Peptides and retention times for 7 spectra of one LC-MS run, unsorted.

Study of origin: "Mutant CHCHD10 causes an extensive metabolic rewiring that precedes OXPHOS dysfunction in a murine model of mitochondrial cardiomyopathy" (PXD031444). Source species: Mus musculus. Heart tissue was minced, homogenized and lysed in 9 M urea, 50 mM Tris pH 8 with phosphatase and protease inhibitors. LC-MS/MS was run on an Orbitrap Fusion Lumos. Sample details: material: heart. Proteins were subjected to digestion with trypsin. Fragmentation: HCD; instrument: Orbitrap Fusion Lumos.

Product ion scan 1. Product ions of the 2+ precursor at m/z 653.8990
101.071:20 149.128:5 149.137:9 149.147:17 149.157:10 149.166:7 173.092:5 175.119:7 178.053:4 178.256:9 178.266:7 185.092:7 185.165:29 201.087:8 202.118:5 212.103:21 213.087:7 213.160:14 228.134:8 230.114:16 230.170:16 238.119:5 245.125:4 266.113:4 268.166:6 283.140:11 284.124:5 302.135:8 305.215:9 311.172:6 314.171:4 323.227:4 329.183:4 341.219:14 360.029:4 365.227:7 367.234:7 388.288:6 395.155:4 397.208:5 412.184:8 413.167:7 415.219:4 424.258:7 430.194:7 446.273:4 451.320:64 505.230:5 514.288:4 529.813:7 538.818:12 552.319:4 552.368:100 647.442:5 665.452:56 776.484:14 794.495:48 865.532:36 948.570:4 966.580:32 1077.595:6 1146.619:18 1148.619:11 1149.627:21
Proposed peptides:
1. LVQTAELTK(tmtpro)	0.99
Assigned peaks: 101.07 [Imm-Q], 173.09 [int. TA], 185.17 [a2], 201.09 [int. AE], 202.12 [int. QT-28], 212.10 [int. QT-18], 213.16 [b2], 228.13 [int. VQ], 230.11 [int. QT], 284.12 [int. TAE-18], 302.14 [int. TAE], 305.22 [intact tag], 311.17 [int. VQT-18], 314.17 [int. AEL], 329.18 [int. VQT], 341.22 [b3], 415.22 [int. TAEL], 424.26 [b4-18], 430.19 [int. QTAE], 451.32 [y1], 538.82 [y7-18^2+], 552.37 [y2], 647.44 [y3-18], 665.45 [y3], 776.48 [y4-18], 794.50 [y4], 865.53 [y5], 948.57 [y6-18], 966.58 [y6]
RT (min): 33.2

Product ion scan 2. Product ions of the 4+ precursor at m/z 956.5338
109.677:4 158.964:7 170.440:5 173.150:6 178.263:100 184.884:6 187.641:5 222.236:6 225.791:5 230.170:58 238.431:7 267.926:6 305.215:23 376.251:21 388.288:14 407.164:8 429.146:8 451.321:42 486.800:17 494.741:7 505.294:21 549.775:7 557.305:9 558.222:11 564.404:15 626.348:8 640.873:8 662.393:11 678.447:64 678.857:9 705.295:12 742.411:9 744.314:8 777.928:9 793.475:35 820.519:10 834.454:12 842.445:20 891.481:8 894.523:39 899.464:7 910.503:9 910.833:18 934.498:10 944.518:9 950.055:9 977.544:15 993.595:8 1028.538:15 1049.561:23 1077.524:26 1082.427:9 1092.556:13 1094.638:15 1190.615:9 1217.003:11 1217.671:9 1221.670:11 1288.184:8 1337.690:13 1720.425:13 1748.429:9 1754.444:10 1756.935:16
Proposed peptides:
1. (tmtpro)-AELSEGK(tmtpro)C(cam)AELEEELK(tmtpro)TVTN(deam)NLK(tmtpro)	0.95
Assigned peaks: 305.22 [intact tag], 376.25 [b1], 451.32 [y1], 505.29 [b2], 564.40 [y2], 662.39 [b7^2+], 678.45 [y3], 742.41 [b8^2+], 777.93 [b9^2+], 793.48 [y4], 820.52 [y9^2+], 834.45 [b5], 842.45 [b10^2+], 891.48 [b6], 894.52 [y5], 910.50 [b16^3+], 910.83 [b16^3+ isotope], 993.60 [y6], 1092.56 [b14^2+], 1094.64 [y7]
RT (min): 81.8

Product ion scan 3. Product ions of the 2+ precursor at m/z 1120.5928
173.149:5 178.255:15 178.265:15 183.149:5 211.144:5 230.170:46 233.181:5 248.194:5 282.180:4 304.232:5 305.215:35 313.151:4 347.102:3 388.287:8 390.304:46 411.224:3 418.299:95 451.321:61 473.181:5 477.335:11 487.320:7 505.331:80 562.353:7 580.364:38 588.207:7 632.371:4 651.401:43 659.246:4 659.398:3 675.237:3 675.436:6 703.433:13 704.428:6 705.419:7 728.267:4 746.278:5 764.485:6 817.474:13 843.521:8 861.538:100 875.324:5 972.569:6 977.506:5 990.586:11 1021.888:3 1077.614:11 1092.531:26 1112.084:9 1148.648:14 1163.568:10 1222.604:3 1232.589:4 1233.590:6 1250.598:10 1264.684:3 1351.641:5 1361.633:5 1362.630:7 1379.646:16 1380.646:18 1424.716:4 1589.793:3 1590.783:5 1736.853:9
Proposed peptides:
1. (tmtpro)-LSPTNC(cam)DASEPLAEK(tmtpro)	0.99
Assigned peaks: 183.15 [int. PL-28], 211.14 [int. PL], 282.18 [int. PLA], 305.22 [intact tag], 313.15 [int. PTN], 347.10 [int. C(cam)DA], 390.30 [a1], 411.22 [int. EPLA], 418.30 [b1], 451.32 [y1], 473.18 [int. PTNC(cam)], 477.34 [a2], 487.32 [b2-18], 505.33 [b2], 562.35 [y2-18], 580.36 [y2], 588.21 [int. PTNC(cam)D], 651.40 [y3], 659.25 [int. PTNC(cam)DA], 675.44 [a4], 703.43 [b4], 764.49 [y4], 817.47 [b5], 843.52 [y5-18], 861.54 [y5], 972.57 [y6-18], 977.51 [b6], 990.59 [y6], 1077.61 [y7], 1092.53 [b7], 1112.08 [precursor-17^2+], 1148.65 [y8], 1163.57 [b8], 1222.60 [a9], 1232.59 [b9-18], 1233.59 [b9-18 isotope], 1250.60 [b9], 1351.64 [a10], 1361.63 [b10-18], 1362.63 [b10-17], 1379.65 [b10], 1380.65 [b10 isotope], 1589.79 [b12], 1590.78 [b12 isotope]
RT (min): 51.2

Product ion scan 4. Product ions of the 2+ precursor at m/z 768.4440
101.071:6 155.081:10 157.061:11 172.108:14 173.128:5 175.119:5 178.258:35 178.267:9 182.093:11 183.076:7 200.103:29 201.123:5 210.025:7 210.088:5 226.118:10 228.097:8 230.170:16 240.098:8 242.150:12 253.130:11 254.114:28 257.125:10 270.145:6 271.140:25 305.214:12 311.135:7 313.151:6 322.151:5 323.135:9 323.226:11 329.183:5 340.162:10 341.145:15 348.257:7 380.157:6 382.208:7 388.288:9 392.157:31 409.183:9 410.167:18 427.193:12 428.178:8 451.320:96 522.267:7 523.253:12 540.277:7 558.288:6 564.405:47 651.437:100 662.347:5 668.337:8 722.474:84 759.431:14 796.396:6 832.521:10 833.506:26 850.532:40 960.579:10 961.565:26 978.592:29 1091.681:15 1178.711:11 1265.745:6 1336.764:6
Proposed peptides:
1. QAASSLQQASLK(tmtpro)	0.99
Assigned peaks: 101.07 [a1], 172.11 [a2], 173.13 [int. SL-28], 182.09 [b2-18], 183.08 [b2-17], 200.10 [b2], 201.12 [int. SL], 242.15 [int. LQ], 253.13 [b3-18], 254.11 [b3-17], 257.13 [int. QQ], 271.14 [b3], 305.21 [intact tag], 329.18 [int. SLQ], 340.16 [b4-18], 341.15 [b4-17], 427.19 [b5-18], 428.18 [b5-17], 451.32 [y1], 540.28 [b6-18], 558.29 [b6], 564.41 [y2], 651.44 [y3], 668.34 [b7-18], 722.47 [y4], 759.43 [precursor-18^2+], 796.40 [b8-18], 832.52 [y5-18], 833.51 [y5-17], 850.53 [y5], 960.58 [y6-18], 961.57 [y6-17], 978.59 [y6], 1091.68 [y7], 1178.71 [y8], 1265.75 [y9]
RT (min): 29.5

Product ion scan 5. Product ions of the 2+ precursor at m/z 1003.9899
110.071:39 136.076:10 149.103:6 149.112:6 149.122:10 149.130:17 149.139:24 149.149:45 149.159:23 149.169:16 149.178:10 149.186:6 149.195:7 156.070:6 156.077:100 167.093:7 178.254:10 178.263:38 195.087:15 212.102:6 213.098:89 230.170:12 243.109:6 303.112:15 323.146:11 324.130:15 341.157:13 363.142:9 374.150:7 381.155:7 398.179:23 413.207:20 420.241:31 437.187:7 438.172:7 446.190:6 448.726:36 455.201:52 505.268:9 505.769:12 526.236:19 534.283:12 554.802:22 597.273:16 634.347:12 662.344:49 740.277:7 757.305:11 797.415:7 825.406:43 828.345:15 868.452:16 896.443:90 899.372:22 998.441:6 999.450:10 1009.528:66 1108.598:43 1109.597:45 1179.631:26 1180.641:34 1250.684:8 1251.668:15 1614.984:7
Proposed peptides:
1. (tmtpro)-DGGQYALVAAC(cam)AAGGQGH	0.99
Assigned peaks: 110.07 [Imm-H], 136.08 [Imm-Y], 156.08 [y1], 195.09 [y2-18], 213.10 [y2], 243.11 [int. GGQ], 303.11 [int. AAC(cam)], 323.15 [y3-18], 324.13 [y3-17], 341.16 [y3], 374.15 [int. AAC(cam)A], 381.16 [y4-17], 398.18 [y4], 420.24 [b1], 438.17 [y5-17], 455.20 [y5], 526.24 [y6], 534.28 [b3], 597.27 [y7], 634.35 [a4], 662.34 [b4], 740.28 [y8-17], 757.31 [y8], 797.42 [a5], 825.41 [b5], 828.35 [y9], 868.45 [a6], 896.44 [b6], 899.37 [y10], 998.44 [y11], 1009.53 [b7], 1108.60 [b8], 1109.60 [b8 isotope], 1179.63 [b9], 1180.64 [b9 isotope]
RT (min): 47.7

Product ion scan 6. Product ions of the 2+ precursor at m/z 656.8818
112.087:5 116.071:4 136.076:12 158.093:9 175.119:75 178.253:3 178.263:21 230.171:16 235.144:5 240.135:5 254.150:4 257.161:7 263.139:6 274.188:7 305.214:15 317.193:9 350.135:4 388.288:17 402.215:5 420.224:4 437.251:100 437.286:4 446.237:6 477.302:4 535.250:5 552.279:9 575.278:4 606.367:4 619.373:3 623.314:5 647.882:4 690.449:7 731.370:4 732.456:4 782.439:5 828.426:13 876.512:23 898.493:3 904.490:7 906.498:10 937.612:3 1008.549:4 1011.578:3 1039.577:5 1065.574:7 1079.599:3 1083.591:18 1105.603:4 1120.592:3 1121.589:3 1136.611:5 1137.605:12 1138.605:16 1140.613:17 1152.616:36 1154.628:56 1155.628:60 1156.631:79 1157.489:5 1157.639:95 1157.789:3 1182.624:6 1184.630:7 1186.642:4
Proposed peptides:
1. GSLK(tmtpro)ADYVR	0.99
Assigned peaks: 112.09 [Imm-R-17], 136.08 [Imm-Y], 158.09 [y1-17], 175.12 [y1], 240.14 [b3-18], 257.16 [y2-17], 274.19 [y2], 305.21 [intact tag], 350.14 [int. ADY], 420.22 [y3-17], 437.25 [y3], 535.25 [y4-17], 552.28 [y4], 619.37 [int. K(tmtpro)AD], 623.31 [y5], 647.88 [precursor-18^2+], 690.45 [b4], 732.46 [int. LK(tmtpro)AD], 782.44 [int. K(tmtpro)ADY], 876.51 [b6], 1011.58 [a7], 1039.58 [b7]
RT (min): 20.6

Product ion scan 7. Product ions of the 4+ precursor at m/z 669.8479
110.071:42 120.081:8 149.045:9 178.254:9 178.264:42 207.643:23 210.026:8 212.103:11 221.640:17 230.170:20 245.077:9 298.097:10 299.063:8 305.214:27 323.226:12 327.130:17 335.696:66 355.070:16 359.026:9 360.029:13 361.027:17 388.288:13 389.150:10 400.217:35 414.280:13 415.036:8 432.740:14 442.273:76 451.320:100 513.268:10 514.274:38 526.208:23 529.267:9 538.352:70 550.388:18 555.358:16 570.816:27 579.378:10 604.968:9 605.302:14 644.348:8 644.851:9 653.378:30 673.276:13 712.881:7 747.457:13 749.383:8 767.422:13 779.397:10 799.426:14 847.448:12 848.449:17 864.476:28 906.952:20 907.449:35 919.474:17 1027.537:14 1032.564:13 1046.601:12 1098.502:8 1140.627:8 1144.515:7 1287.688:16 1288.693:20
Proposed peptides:
1. (tmtpro)-HLN(deam)EIDLFHC(cam)IDPNDSK(tmtpro)	0.99
Assigned peaks: 110.07 [Imm-H], 120.08 [Imm-F], 212.10 [int. PN], 221.64 [b1^2+], 245.08 [int. N(deam)E], 298.10 [int. HC(cam)], 305.21 [intact tag], 327.13 [int. DPN], 335.70 [b3^2+], 389.15 [int. C(cam)ID], 400.22 [b4^2+], 414.28 [a1], 432.74 [y5^2+], 442.27 [b1], 451.32 [y1], 514.27 [b6^2+], 526.21 [int. HC(cam)ID], 538.35 [y2], 555.36 [b2], 570.82 [b7^2+], 604.97 [b12^3+], 605.30 [b12^3+ isotope], 644.35 [b8^2+], 644.85 [b8^2+ isotope], 653.38 [y3], 712.88 [b9^2+], 767.42 [y4], 799.43 [b4], 847.45 [y5-17], 864.48 [y5], 906.95 [b12^2+], 907.45 [b12^2+ isotope], 1027.54 [b6], 1140.63 [b7], 1287.69 [b8], 1288.69 [b8 isotope]
RT (min): 73.2